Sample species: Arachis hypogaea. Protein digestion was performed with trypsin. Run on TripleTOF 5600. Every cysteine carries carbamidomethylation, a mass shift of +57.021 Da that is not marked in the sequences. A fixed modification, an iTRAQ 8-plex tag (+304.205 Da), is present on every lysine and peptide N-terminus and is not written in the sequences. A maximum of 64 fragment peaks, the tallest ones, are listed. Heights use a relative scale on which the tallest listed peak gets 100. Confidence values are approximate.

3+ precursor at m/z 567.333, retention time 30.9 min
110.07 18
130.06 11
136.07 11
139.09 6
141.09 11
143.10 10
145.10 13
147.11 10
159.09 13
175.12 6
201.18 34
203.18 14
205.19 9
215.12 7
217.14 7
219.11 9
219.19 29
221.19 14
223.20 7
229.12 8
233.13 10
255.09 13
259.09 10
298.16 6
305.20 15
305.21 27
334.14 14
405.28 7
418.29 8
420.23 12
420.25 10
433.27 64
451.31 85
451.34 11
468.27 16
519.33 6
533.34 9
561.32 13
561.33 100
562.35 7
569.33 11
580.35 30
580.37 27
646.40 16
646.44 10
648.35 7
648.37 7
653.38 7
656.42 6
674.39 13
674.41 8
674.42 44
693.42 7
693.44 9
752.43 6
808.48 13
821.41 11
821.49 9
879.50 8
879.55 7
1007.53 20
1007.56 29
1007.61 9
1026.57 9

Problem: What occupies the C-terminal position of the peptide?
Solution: Lysine, written K.

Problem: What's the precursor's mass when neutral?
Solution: 1698.977 Da, from (m/z − 1.00728) × 3.

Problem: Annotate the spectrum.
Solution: y1 +K 451.31, y2 +E 580.37, y3 +L 693.44, y4 +D 808.48, y5 +A 879.50, y6 +F 1026.57, b1 +Q 433.27, b2 +Q 561.33, b3 +I 674.41, b4 +F 821.49, b6 +AD 1007.53, y2-H2O 562.35, a1 405.28, a2 533.34, whole tag 305.21

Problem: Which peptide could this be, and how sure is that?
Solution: QQIFADLEK (high, 99%)

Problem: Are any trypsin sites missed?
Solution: The peptide contains none.

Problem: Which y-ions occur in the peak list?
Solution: y1, y2, y3, y4, y5 and y6.